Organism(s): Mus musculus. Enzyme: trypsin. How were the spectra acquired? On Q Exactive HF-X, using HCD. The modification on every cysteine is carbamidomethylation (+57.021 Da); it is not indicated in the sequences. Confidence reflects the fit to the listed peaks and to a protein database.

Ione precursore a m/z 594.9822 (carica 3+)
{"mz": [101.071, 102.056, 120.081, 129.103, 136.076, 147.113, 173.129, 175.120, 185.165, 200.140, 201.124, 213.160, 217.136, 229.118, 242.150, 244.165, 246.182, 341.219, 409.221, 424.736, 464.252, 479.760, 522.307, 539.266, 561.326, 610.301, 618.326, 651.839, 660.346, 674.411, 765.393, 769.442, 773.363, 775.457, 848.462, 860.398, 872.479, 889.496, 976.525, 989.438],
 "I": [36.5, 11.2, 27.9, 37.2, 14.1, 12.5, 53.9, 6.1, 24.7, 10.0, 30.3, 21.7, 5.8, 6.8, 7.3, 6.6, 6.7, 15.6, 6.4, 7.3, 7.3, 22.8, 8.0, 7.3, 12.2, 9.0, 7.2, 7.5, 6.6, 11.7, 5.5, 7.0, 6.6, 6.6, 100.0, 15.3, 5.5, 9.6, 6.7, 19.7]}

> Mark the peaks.
102.056 Imm-E
120.081 Imm-F
129.103 y1-H2O
136.076 Imm-Y
147.113 y1
173.129 y3++
200.140 b2
246.182 y2
464.252 b4
561.326 y5
618.326 b6
651.839 y12-NH3++
660.346 y12++
674.411 y6
765.393 b7
775.457 y7
872.479 y8-NH3
889.496 y8

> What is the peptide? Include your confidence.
{"AKYTPGFENTLDTVVK": 0.99}
Likely co-fragmented peptide: VLQPGTALFSR [z=2] - y1 175.120, b2 213.160, b3 341.219, y3 409.221, y4 522.307, y8 848.462, y9 976.525